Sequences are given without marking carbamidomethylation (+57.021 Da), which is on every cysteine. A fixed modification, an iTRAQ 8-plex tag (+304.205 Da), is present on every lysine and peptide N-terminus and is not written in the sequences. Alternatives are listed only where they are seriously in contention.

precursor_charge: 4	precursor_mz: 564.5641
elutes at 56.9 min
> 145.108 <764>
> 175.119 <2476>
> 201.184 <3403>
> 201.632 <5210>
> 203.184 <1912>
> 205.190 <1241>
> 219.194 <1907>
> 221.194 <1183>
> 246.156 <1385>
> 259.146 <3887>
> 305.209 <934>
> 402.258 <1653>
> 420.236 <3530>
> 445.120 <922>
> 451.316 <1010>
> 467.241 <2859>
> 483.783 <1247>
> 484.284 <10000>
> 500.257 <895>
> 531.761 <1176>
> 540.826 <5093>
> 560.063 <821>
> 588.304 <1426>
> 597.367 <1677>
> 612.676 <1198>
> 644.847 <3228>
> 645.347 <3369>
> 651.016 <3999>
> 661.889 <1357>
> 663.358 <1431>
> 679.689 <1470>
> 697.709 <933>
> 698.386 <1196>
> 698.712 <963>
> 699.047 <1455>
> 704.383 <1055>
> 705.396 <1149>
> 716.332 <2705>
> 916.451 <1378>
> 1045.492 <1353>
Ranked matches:
- DKDLIESLSEDRAR (confidence 99%)
Mods: only the fixed ones; Share of listed intensity explained: 68%; Bonds covered: 9 of 13; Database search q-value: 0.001; Source protein: RB1-inducible coiled-coil protein 1 (Rb1cc1, D3ZHK4)
Fragment annotation:
ion	m/z
y1	175.119
y3++	201.632
y2	246.156
y4++	259.146
cleaved tag	305.209
y3	402.258
b1	420.236
y8++	467.241
b3++	484.284
y4-NH3	500.257
y9++	531.761
b4++	540.826
parent-H2O++++	560.063
y10++	588.304
b5++	597.367
y13+++	612.676
y11++	644.847
y11++ 13C	645.347
b6++	661.889
y6-NH3	716.332
y8-NH3	916.451
y9-NH3	1045.492

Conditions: Sampled organism(s): Rattus rattus. Recorded for this sample: material: INS-1E insulinoma cells; strain: INS-1E. Protein cleavage by trypsin. For these measurements the instrument was LTQ Orbitrap Velos and fragmentation was done by HCD.